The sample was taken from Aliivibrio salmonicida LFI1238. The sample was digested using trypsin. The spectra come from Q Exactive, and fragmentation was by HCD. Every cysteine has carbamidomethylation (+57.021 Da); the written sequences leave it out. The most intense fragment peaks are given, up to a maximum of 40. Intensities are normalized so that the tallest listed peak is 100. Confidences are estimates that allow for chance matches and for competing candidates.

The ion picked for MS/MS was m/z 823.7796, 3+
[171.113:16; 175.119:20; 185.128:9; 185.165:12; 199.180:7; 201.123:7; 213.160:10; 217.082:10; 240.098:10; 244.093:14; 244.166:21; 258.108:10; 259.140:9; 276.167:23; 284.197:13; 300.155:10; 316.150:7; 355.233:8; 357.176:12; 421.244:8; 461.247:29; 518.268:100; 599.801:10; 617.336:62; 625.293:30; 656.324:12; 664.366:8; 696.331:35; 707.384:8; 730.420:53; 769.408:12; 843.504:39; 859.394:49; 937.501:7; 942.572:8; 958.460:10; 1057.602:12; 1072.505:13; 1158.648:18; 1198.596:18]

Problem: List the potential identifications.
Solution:
1) VALADADLSVNEITDVILVGGQTR: 99%

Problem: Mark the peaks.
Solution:
518.268  y5
617.336  y6
730.420  y7
843.504  y8
461.247  y4
276.167  y2
175.119  y1
1158.648  y11
1198.596  b12
171.113  b2
244.093  int NE
284.197  b3
1057.602  y10
185.165  int VI-CO
769.408  b8
656.324  b7
357.176  int NEI
258.108  int ADA
217.082  int TD
213.160  int VI
300.155  int LAD
185.128  int AL
259.140  y2-NH3
355.233  b4
942.572  y9
937.501  b10-H2O
316.150  int DLS
201.123  int LS

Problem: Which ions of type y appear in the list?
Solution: y1, y2, y4, y5, y6, y7, y8, y9, y10 and y11.

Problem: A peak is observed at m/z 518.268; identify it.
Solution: The annotation at m/z 518.268 is y5, which stands for the last 5 residues (GGQTR), charge 1+.

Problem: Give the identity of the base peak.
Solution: m/z 518.268 corresponds to y5, i.e. the last 5 residues (GGQTR), charge 1+.